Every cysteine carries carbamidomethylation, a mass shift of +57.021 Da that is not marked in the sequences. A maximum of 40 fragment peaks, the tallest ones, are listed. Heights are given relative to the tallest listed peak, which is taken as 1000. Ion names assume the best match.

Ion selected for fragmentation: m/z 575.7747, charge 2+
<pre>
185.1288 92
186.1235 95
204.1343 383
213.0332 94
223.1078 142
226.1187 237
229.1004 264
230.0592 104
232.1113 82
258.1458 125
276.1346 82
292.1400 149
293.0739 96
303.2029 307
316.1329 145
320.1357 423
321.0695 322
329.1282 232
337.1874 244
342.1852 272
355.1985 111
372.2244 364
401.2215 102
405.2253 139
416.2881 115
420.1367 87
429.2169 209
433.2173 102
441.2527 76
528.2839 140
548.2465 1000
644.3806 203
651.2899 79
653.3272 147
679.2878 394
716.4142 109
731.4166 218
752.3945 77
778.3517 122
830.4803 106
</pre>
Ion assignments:
| m/z | ion |
|---|---|
| 186.1235 | y2-H2O |
| 204.1343 | y2 |
| 293.0739 | a2 |
| 303.2029 | y3 |
| 316.1329 | int SPM |
| 321.0695 | b2 |
| 342.1852 | int PMI |
| 401.2215 | int MIVG |
| 416.2881 | y4 |
| 420.1367 | b3 |
| 429.2169 | int SPMI |
| 441.2527 | int PMIV |
| 644.3806 | y6 |
| 731.4166 | y7 |
| 830.4803 | y8 |
Ranked matches:
  CCVSPMIVGK, probability 99%
Molecular formula: C47H83N13O14S3
Precursor error: +0.3 ppm
Cleavages seen: 6 of 9
Termini: one end was not made by the enzyme
Order not fixed by the main ion series: P5-M6, G9-K10

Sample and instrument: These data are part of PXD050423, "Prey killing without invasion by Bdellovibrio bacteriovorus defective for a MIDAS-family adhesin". Conditions of this sample: organism: Escherichia coli prey with Bdellovibrio bacteriovorus predator; strain: B. bacteriovorus HD100 Δbd0875 on E. coli S17-1; material: empty bdelloplasts enriched by Percoll gradient; genotype: predator deletion of bd0875 (MIDAS adhesin). The sample was digested using trypsin. How were the spectra acquired? On Q Exactive, using HCD.